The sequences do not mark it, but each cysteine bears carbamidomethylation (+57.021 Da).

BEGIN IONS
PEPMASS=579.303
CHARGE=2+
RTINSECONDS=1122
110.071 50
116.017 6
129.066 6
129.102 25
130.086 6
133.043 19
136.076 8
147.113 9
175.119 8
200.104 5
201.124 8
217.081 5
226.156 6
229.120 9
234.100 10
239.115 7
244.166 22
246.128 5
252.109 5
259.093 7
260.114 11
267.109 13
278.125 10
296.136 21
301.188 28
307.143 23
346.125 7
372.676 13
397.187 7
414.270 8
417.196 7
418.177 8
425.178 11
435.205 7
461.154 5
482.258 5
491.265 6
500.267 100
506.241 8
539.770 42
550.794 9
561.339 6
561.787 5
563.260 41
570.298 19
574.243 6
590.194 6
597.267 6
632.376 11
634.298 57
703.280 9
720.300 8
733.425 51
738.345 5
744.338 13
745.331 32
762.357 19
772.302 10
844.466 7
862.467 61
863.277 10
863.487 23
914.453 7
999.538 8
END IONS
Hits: {"GTHETAFLGPK": "99%"}
Monoisotopic mass: 1156.5877 Da; Matched intensity: 52%; Cleavages seen: 10 of 10; Measured neutral mass: 1156.591 Da; Residues whose order the peaks leave open: none
Assignments: immonium H = 110.07 | y(1)-18 = 129.10 | y(1)-17 = 130.09 | y(1) = 147.11 | y(2)-18 = 226.16 | internal TH = 239.12 | y(2) = 244.17 | internal HE = 267.11 | b(3)-18 = 278.13 | b(3) = 296.14 | y(3) = 301.19 | a(4) = 397.19 | y(4) = 414.27 | b(4) = 425.18 | y(9)-18^2 = 491.27 | y(9)^2 = 500.27 | y(10)^2 = 550.79 | y(5) = 561.34 | precursor-18^2 = 570.30 | b(6) = 597.27 | y(6) = 632.38 | y(7) = 733.43 | b(7) = 744.34 | y(8)-18 = 844.47 | y(8) = 862.47 | y(9) = 999.54

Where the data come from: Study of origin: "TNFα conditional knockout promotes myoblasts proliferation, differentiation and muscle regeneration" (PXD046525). The sample derives from Mus musculus. Conditions of this sample: material: primary myoblasts; genotype: floxed control (Tnf flox); time: 2 days differentiation; extract: cytoplasmic protein fraction. Digestion protease: trypsin. Instrument and fragmentation method: Orbitrap Exploris 480, HCD.